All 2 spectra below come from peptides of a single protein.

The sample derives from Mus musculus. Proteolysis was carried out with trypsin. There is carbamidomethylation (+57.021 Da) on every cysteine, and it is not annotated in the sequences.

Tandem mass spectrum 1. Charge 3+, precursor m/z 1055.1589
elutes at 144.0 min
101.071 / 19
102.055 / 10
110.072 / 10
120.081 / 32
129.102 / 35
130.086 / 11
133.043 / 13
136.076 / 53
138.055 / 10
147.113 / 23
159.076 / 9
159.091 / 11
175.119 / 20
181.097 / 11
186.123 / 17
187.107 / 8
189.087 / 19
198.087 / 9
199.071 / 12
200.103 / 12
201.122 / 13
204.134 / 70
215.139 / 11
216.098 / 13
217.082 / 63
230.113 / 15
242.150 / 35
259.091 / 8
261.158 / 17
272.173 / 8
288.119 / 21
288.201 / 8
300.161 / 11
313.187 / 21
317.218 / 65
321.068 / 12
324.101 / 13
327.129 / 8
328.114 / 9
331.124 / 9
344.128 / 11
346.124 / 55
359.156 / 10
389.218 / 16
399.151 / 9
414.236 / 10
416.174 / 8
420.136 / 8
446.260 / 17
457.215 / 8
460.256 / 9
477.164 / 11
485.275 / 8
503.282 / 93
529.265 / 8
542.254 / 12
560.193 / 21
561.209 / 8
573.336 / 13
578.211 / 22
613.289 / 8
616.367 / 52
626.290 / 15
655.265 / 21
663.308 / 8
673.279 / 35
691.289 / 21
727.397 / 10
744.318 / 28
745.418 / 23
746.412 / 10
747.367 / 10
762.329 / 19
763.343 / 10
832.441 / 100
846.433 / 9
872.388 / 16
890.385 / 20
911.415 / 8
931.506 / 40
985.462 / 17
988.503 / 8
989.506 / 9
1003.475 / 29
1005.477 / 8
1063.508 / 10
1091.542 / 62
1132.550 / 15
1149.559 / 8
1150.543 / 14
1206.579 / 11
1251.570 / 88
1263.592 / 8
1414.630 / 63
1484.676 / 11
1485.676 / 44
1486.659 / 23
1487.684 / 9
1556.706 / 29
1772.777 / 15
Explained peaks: 147.113 [y1], 204.134 [y2], 317.218 [y3], 446.260 [y4], 503.282 [y5], 616.367 [y6], 832.441 [y8], 931.506 [y9], 1091.542 [y10], 1251.570 [y11], 626.290 [y11++], 1414.630 [y12], 1485.676 [y13], 1556.706 [y14], 1772.777 [y16], 217.082 [b2], 346.124 [b3], 477.164 [b4], 578.211 [b5], 691.289 [b6], 762.329 [b7], 890.385 [b8], 1003.475 [b9], 1150.543 [b10], 129.102 [y1-H2O], 130.086 [y1-NH3], 186.123 [y2-H2O], 187.107 [y2-NH3], 485.275 [y5-H2O], 727.397 [y7-H2O], 199.071 [b2-H2O], 328.114 [b3-H2O], 673.279 [b6-H2O], 744.318 [b7-H2O], 872.388 [b8-H2O], 985.462 [b9-H2O], 189.087 [a2], 198.087 [internal QS-H2O], 200.103 [internal AQ], 215.139 [internal TL], 216.098 [internal QS], 242.150 [internal QL], 259.091 [internal EE], 261.158 [internal LF], 288.119 [internal SEA], 313.187 [internal LAQ], 321.068 [internal CC], 324.101 [internal YC], 359.156 [internal SEAA], 389.218 [internal QLF], 414.236 [internal TLAQ], 416.174 [internal QSEA], 420.136 [internal CCV], 460.256 [internal AQLF], 101.071 [Q immonium], 102.055 [E immonium], 120.081 [F immonium], 133.043 [C(cam) immonium], 136.076 [Y immonium]
Interpretation: SEEMTLAQLFLQSEAAYCCVSELGELGK
Confidence: confident, 99%
Lower-ranked matches: none in contention

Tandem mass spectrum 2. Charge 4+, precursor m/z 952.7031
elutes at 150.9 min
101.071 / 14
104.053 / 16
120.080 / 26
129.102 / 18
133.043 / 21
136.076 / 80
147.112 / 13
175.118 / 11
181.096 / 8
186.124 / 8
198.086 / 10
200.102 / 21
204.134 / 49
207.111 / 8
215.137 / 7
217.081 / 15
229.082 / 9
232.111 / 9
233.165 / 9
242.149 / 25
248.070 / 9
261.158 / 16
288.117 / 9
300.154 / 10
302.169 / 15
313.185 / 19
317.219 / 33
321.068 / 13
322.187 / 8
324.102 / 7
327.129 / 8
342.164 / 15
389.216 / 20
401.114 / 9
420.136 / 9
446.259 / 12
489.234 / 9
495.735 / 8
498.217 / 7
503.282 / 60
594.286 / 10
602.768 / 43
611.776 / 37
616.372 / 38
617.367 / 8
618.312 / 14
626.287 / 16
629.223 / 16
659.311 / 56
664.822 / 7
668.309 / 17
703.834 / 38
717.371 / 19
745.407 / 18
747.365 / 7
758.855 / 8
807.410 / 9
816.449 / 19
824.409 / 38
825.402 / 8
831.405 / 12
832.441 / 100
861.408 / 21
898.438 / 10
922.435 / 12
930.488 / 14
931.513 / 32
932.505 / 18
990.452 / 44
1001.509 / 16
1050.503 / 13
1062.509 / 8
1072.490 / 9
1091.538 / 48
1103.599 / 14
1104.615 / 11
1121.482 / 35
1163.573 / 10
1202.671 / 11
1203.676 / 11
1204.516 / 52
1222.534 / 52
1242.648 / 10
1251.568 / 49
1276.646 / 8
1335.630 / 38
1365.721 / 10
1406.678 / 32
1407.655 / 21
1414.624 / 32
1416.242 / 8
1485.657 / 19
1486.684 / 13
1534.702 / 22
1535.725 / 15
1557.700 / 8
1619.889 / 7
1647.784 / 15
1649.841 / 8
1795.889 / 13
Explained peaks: 147.112 [y1], 204.134 [y2], 317.219 [y3], 446.259 [y4], 503.282 [y5], 616.372 [y6], 745.407 [y7], 832.441 [y8], 931.513 [y9], 1091.538 [y10], 1251.568 [y11], 626.287 [y11++], 1414.624 [y12], 1485.657 [y13], 229.082 [b2], 342.164 [b3], 489.234 [b4], 861.408 [b7], 990.452 [b8], 495.735 [b8++], 1121.482 [b9], 1222.534 [b10], 611.776 [b10++], 1335.630 [b11], 668.309 [b11++], 1406.678 [b12], 703.834 [b12++], 1534.702 [b13], 1647.784 [b14], 824.409 [b14++], 129.102 [y1-H2O], 186.124 [y2-H2O], 1072.490 [y19-NH3++], 1204.516 [b10-H2O], 602.768 [b10-H2O++], 659.311 [b11-H2O++], 758.855 [b13-H2O++], 200.102 [internal AQ], 215.137 [internal TL], 217.081 [internal SE], 233.165 [internal LF-CO], 242.149 [internal QL], 261.158 [internal LF], 288.117 [internal SEA], 300.154 [internal ELG], 313.185 [internal LAQ], 321.068 [internal CC], 324.102 [internal YC], 389.216 [internal QLF], 420.136 [internal CCV], 101.071 [Q immonium], 104.053 [M immonium], 120.080 [F immonium], 133.043 [C(cam) immonium], 136.076 [Y immonium]
Interpretation: [+42.0106]-GELFRSEEMTLAQLFLQSEAAYCCVSELGELGK
Confidence: confident, 99%
Lower-ranked matches: none in contention

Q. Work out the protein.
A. V-type proton ATPase 116 kDa subunit a 1 (Atp6v0a1, Q9Z1G4).

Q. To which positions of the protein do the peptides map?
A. GELFRSEEMTLAQLFLQSEAAYCCVSELGELGK (2-34), SEEMTLAQLFLQSEAAYCCVSELGELGK (7-34).

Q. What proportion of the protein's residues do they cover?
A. Sequence coverage: 33/839 residues, 4%.